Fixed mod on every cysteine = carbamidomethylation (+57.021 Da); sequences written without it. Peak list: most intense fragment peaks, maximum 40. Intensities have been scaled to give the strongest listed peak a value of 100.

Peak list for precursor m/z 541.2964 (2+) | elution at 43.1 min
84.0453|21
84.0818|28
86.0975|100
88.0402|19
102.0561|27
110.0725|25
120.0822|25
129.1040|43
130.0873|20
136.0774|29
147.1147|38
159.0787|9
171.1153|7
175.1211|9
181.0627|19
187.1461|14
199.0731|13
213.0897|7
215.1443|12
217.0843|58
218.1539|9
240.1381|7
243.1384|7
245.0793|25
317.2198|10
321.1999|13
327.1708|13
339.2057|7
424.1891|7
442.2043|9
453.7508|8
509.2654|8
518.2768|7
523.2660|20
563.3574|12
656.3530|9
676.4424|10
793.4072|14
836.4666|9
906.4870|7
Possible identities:
  SGTCLFVAVK (high, 99%)
Theoretical neutral mass: 1080.5638 Da
Precursor mass error: +13.4 ppm
Matched intensity: 40%
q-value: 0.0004
Protein's organism: Homo sapiens
Residues the ladder does not order: S1-T3, F6-V7, A8-V9
Ions assigned:
  84.0818 imm(K-NH3)
  86.0975 imm(L/I)
  120.0822 imm(F)
  129.1040 y1-H2O
  130.0873 y1-NH3
  147.1147 y1
  317.2198 y3
  563.3574 y5
  676.4424 y6
  836.4666 y7

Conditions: The origin of the sample is Homo sapiens. Experimental condition: strain: HK-2; material: cells. The sample was digested using trypsin. Acquired on Q Exactive with HCD.